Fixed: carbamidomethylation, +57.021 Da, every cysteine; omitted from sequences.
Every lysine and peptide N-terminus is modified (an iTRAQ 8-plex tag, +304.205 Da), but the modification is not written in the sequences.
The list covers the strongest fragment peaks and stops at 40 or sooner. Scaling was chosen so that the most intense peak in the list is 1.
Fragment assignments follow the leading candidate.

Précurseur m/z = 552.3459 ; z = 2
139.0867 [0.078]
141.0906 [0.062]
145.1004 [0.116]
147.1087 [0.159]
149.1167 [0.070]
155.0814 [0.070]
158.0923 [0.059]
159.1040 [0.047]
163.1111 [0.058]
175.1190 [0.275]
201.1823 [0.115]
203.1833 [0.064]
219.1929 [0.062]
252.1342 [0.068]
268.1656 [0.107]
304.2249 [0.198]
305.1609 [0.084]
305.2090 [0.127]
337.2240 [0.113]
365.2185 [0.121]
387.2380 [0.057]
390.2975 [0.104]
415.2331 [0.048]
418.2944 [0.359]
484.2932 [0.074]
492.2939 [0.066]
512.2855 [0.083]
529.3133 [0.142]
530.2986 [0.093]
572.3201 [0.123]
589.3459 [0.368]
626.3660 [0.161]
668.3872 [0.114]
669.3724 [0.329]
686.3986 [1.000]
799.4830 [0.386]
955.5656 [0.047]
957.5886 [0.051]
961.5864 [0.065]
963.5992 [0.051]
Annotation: 155.0814 -> PG internal, 158.0923 -> y1-NH3, 175.1190 -> y1, 252.1342 -> PPG internal, 268.1656 -> PGL internal, 305.1609 -> y2-NH3, 365.2185 -> PPGL internal, 390.2975 -> a1, 415.2331 -> PGLF internal, 418.2944 -> b1, 492.2939 -> y4, 512.2855 -> PPGLF internal, 572.3201 -> y5-NH3, 589.3459 -> y5, 669.3724 -> y6-NH3, 686.3986 -> y6
Peptide call: LPPGLFR, probability 95%
Chemical formula: C46[13C]7H86N13[15N]O11
Bonds covered: 4 of 6
Order taken from the database: G4-F6

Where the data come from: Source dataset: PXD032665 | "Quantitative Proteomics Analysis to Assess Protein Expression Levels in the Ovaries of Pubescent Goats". The sample under study is from Capra hircus. Sample details: strain: Anhui white goat; material: ovary; itraq mix: prepubertal and pubertal ovaries. The protease here was trypsin. What were the spectra measured on? Q Exactive HF.